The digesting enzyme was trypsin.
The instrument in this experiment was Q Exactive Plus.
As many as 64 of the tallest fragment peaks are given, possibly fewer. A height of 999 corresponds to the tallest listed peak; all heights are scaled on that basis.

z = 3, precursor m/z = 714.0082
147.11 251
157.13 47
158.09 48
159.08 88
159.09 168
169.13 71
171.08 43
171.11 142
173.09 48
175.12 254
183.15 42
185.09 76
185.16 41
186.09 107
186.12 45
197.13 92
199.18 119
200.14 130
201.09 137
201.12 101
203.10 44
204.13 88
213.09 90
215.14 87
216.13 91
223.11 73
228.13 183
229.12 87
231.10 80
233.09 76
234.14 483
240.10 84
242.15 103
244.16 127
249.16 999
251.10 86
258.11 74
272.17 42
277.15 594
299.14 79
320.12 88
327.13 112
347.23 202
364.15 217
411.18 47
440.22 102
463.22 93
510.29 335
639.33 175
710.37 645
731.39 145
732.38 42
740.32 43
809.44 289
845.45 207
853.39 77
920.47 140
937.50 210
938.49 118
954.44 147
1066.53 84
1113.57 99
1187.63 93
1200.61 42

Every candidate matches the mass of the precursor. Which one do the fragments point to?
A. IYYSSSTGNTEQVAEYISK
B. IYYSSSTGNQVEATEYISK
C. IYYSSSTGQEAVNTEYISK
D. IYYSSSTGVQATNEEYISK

A = IYYSSSTGNTEQVAEYISK. In terms of matched b and y ions, the counts are 10 for A, 7 for B, 7 for C and 7 for D.

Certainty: very high
Annotation: 147.11 = y(1) | 234.14 = y(2) | 347.23 = y(3) | 510.29 = y(4) | 639.33 = y(5) | 710.37 = y(6) | 809.44 = y(7) | 937.50 = y(8) | 277.15 = b(2) | 440.22 = b(3) | 216.13 = y(2)-H2O | 920.47 = y(8)-NH3 | 249.16 = a(2) | 159.08 = int. TG | 171.11 = int. VA | 173.09 = int. AE-CO | 200.14 = int. QV-CO | 201.09 = int. AE | 201.12 = int. IS | 203.10 = int. TE-CO | 213.09 = int. TE-H2O | 223.11 = int. YS-CO | 228.13 = int. QV | 231.10 = int. TE | 233.09 = int. YS-H2O | 240.10 = int. EQ-H2O | 251.10 = int. YS | 258.11 = int. EQ | 299.14 = int. YY-CO | 327.13 = int. YY | 364.15 = int. AEY | 463.22 = int. VAEY